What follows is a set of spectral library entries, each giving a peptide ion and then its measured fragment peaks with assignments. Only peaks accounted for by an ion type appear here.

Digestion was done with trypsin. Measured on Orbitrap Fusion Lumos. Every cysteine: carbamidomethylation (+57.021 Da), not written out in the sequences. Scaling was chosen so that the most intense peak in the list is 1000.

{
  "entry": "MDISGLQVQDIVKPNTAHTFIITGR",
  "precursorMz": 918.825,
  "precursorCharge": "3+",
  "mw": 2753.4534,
  "peakList": {"101.070": [35, "Q immonium"], "104.052": [41, "M immonium"], "175.118": [34, "y(1)"], "200.138": [20, "QV-CO internal"], "201.124": [63, "IS internal"], "219.080": [44, "a(2)"], "228.133": [35, "QV internal"], "228.171": [21, "VK internal"], "229.117": [29, "DI internal"], "242.149": [26, "LQ internal"], "244.092": [49, "QD internal"], "247.074": [180, "b(2)"], "258.144": [39, "ISG internal"], "299.170": [43, "GLQ internal"], "333.187": [34, "y(3)"], "343.162": [73, "VQD internal"], "357.177": [73, "QDI internal"], "360.158": [39, "b(3)"], "373.169": [25, "DISG internal"], "386.202": [37, "SGLQ internal"], "446.272": [41, "y(4)"], "456.243": [57, "VQDI internal"], "471.219": [34, "QVQD internal"], "504.209": [53, "b(5)"], "559.354": [32, "y(5)"], "706.422": [64, "y(6)"], "728.411": [86, "y(13)(2+)"], "777.945": [26, "y(14)(2+)"], "807.472": [96, "y(7)"], "834.484": [24, "y(15)(2+)"], "892.006": [22, "y(16)(2+)"], "892.500": [32, "y(16)(2+) M+1"], "944.531": [122, "y(8)"], "1015.574": [73, "y(9)"], "1061.076": [38, "y(19)-NH3(2+)"], "1309.690": [24, "y(12)-H2O"], "1310.679": [27, "y(12)-NH3"], "1327.710": [1000, "y(12)"], "1455.803": [157, "y(13)"], "1554.872": [27, "y(14)"], "1555.887": [44, "y(14) M+1"], "1894.022": [72, "y(17)-NH3"], "1911.031": [102, "y(17)"], "2010.111": [152, "y(18)"], "2138.165": [77, "y(19)"], "2395.319": [165, "y(22)"]}
}
How sure: high

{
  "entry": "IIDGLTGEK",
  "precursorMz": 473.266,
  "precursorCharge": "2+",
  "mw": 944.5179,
  "peakList": {"129.102": [42, "y(1)-H2O"], "130.086": [12, "y(1)-NH3"], "147.112": [41, "y(1)"], "159.076": [12, "TG internal"], "199.180": [573, "a(2)"], "227.175": [82, "b(2)"], "229.118": [11, "ID internal"], "258.144": [34, "y(2)-H2O"], "276.155": [32, "y(2)"], "286.139": [54, "IDG internal"], "288.118": [32, "TGE internal"], "333.176": [146, "y(3)"], "342.201": [15, "b(3)"], "387.187": [39, "DGLT internal"], "416.211": [23, "y(4)-H2O"], "434.224": [195, "y(4)"], "547.310": [25, "y(5)"], "604.329": [247, "y(6)"], "701.344": [62, "y(7)-H2O"], "702.335": [25, "y(7)-NH3"], "719.355": [1000, "y(7)"], "814.428": [25, "y(8)-H2O"], "832.439": [342, "y(8)"]}
}
How sure: high

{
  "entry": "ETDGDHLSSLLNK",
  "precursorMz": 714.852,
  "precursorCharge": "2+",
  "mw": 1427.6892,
  "peakList": {"110.071": [207, "H immonium"], "129.102": [1000, "y(1)-H2O"], "130.086": [287, "y(1)-NH3"], "147.112": [466, "y(1)"], "203.102": [96, "a(2)"], "213.087": [91, "b(2)-H2O"], "243.145": [100, "y(2)-H2O"], "244.128": [365, "y(2)-NH3"], "251.149": [114, "HL internal"], "261.155": [963, "y(2)"], "310.111": [121, "GDH internal"], "374.239": [249, "y(3)"], "574.353": [85, "y(5)"], "627.236": [148, "a(6)"], "637.218": [376, "b(6)-H2O"], "655.232": [337, "b(6)"], "661.385": [451, "y(6)"], "740.324": [170, "a(7)"], "750.304": [250, "b(7)-H2O"], "768.315": [351, "b(7)"], "774.469": [287, "y(7)"], "837.336": [239, "b(8)-H2O"], "855.349": [180, "b(8)"], "911.531": [418, "y(8)"], "924.370": [457, "b(9)-H2O"], "942.373": [220, "b(9)"], "1037.454": [615, "b(10)-H2O"], "1055.457": [323, "b(10)"], "1083.586": [274, "y(10)"], "1150.536": [247, "b(11)-H2O"], "1168.537": [391, "b(11)"], "1198.615": [142, "y(11)"], "1282.593": [84, "b(12)"], "1299.655": [133, "y(12)"]}
}
How sure: high

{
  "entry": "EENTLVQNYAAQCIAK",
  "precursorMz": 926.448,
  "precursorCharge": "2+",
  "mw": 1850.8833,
  "peakList": {"129.101": [97, "y(1)-H2O"], "147.113": [148, "y(1)"], "188.103": [121, "NT-CO internal"], "198.087": [254, "NT-H2O internal"], "215.138": [113, "TL internal"], "216.097": [323, "NT internal"], "218.149": [262, "y(2)"], "228.134": [78, "VQ internal"], "231.097": [132, "a(2)"], "241.081": [253, "b(2)-H2O"], "246.126": [125, "CI-CO internal"], "259.092": [267, "b(2)"], "274.120": [78, "CI internal"], "278.113": [85, "NY internal"], "311.171": [157, "NTL-H2O internal"], "329.181": [85, "NTL internal"], "331.231": [128, "y(3)"], "349.150": [100, "NYA internal"], "355.123": [412, "b(3)-H2O"], "360.131": [120, "AQC internal"], "373.135": [233, "b(3)"], "402.177": [91, "QCI internal"], "406.171": [98, "QNY internal"], "431.169": [97, "AAQC internal"], "456.171": [1000, "b(4)-H2O"], "474.181": [303, "b(4)"], "491.264": [653, "y(4)"], "569.252": [377, "b(5)-H2O"], "587.266": [160, "b(5)"], "602.298": [180, "y(5)-NH3"], "619.325": [397, "y(5)"], "690.359": [610, "y(6)"], "761.397": [625, "y(7)"], "924.458": [399, "y(8)"], "1038.503": [644, "y(9)"], "1149.534": [600, "y(10)-NH3"], "1166.559": [905, "y(10)"], "1265.629": [867, "y(11)"], "1378.711": [126, "y(12)"]}
}
How sure: high